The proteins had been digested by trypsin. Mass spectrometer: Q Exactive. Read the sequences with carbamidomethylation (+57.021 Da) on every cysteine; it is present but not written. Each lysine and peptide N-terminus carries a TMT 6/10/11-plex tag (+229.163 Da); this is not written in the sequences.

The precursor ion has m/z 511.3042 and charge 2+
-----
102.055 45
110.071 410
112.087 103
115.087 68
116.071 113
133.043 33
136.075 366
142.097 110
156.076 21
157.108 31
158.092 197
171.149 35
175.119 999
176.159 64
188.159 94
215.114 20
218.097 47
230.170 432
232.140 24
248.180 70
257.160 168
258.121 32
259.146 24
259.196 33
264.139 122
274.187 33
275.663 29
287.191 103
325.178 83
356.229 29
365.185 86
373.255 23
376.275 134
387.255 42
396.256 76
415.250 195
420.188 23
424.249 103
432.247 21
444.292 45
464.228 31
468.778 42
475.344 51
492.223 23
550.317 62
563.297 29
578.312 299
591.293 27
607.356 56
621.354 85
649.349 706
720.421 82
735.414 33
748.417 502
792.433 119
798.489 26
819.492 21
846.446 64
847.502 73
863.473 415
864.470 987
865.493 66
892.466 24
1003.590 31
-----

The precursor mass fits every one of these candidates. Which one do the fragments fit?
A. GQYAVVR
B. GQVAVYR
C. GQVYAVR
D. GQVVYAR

Result: A, GQYAVVR.

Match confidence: 0.99
Ions assigned: y1 = 175.12, y2 = 274.19, y3 = 373.26, y4 = 444.29, y5 = 607.36, y6 = 735.41, b1 = 287.19, b2 = 415.25, b3 = 578.31, b4 = 649.35, b5 = 748.42, y1-H2O = 157.11, y1-NH3 = 158.09, y2-NH3 = 257.16, y3-NH3 = 356.23, a1 = 259.20, a2 = 387.26, a3 = 550.32, a4 = 621.35, a5 = 720.42, imm. R-NH3 = 112.09, imm. Y = 136.08, intact tag = 230.17